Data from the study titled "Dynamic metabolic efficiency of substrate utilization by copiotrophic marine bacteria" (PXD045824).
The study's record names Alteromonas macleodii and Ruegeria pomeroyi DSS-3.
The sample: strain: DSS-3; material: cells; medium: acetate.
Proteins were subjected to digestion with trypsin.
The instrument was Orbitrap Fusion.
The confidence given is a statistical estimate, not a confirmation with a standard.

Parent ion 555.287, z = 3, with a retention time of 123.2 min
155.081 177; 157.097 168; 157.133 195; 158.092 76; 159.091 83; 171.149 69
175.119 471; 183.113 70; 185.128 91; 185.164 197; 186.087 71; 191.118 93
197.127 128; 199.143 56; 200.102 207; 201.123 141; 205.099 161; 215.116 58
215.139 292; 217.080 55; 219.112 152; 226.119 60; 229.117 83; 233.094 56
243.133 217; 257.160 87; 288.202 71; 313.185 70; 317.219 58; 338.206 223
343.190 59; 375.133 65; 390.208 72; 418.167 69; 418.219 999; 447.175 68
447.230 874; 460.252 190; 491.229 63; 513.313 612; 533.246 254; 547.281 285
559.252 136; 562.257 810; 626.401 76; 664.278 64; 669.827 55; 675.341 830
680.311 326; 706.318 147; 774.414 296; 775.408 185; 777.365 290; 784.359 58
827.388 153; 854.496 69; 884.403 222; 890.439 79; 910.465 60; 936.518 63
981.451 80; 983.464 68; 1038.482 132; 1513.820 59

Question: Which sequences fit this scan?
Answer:
  FAIADMGAIVLDGSGAR (0.99)

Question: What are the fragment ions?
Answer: [(158.092, "y1-NH3"), (175.119, "y1"), (191.118, "a2"), (215.116, "y5-H2O++"), (219.112, "b2"), (375.133, "internal ADMG"), (390.208, "y4"), (447.230, "y5"), (562.257, "y6"), (675.341, "y7"), (706.318, "b7"), (774.414, "y8"), (777.365, "b8"), (890.439, "b9")]